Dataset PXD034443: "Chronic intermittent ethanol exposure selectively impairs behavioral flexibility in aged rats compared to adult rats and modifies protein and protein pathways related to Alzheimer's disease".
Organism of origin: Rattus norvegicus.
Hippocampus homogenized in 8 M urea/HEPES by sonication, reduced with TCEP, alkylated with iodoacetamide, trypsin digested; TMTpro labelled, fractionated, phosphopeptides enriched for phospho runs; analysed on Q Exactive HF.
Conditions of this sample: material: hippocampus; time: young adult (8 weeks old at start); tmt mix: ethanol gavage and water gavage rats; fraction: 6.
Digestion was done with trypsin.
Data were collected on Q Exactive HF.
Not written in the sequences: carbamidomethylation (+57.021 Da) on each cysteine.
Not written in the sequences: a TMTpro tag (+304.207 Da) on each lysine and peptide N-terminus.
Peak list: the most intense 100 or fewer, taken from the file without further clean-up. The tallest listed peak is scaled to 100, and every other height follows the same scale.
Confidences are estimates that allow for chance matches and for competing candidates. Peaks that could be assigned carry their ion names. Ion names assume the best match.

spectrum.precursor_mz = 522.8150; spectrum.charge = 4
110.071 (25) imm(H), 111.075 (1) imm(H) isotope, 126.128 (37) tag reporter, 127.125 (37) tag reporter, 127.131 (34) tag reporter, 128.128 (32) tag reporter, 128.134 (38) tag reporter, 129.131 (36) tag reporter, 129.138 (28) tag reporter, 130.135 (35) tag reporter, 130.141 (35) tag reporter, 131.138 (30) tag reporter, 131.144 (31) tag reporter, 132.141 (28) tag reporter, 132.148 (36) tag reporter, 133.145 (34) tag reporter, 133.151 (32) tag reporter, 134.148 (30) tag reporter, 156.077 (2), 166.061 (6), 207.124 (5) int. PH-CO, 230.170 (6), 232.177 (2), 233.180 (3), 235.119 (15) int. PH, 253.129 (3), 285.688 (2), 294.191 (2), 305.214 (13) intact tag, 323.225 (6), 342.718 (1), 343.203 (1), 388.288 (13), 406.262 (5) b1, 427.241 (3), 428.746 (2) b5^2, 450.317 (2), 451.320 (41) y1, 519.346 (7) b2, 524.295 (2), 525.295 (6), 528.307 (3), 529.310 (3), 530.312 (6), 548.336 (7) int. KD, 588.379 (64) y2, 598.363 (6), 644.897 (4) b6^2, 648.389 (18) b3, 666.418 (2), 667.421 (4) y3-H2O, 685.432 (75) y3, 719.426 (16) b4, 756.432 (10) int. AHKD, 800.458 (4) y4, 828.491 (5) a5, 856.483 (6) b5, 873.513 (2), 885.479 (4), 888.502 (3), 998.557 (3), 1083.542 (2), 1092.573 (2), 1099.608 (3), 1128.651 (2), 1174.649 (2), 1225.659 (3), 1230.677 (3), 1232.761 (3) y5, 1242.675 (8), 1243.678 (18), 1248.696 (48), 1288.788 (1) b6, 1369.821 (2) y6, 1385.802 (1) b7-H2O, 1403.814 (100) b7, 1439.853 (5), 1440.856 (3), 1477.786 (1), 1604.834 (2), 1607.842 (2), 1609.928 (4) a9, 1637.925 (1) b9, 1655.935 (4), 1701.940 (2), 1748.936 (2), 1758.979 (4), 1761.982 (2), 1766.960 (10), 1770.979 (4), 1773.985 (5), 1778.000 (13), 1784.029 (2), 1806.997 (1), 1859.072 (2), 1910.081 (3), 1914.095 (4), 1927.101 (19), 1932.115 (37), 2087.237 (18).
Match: TLEAHKDPHK
Confidence: very high
Modifications: only the fixed ones
Elemental formula: C75[13C]21H157N19[15N]6O25
Precursor error: -0.0 ppm
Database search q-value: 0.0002
Precursor neutral mass: 2087.231 Da